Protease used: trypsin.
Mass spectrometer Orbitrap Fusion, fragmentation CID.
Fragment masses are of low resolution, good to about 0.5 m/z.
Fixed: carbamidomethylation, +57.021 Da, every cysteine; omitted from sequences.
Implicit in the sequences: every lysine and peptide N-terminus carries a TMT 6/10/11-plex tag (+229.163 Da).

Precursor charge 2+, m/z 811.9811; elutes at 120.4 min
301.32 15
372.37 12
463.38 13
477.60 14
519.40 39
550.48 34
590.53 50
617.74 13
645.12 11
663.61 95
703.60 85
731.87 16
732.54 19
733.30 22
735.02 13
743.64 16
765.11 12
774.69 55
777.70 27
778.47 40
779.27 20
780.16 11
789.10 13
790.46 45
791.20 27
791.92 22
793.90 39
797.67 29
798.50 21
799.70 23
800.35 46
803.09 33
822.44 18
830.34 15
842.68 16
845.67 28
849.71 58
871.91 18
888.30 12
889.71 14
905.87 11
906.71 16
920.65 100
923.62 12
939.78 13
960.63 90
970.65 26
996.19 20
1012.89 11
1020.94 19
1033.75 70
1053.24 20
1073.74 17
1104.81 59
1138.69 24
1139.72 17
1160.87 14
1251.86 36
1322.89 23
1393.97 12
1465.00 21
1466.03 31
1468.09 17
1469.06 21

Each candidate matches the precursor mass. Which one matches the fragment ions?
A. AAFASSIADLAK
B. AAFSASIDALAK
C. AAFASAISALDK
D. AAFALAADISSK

D, i.e. AAFALAADISSK.

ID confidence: confident
Explained peaks:
* 920.65 = y7
* 663.61 = y4
* 960.63 = b8
* 703.60 = b5
* 1033.75 = y8
* 1104.81 = y9
* 849.71 = y6
* 774.69 = b6
* 590.53 = b4
* 778.47 = y5
* 519.40 = b3
* 1251.86 = y10
* 550.48 = y3
* 803.09 = p-H2O^2
* 845.67 = b7
* 1322.89 = y11
* 1073.74 = b9
* 301.32 = b1
* 1160.87 = b10
* 463.38 = y2
* 372.37 = b2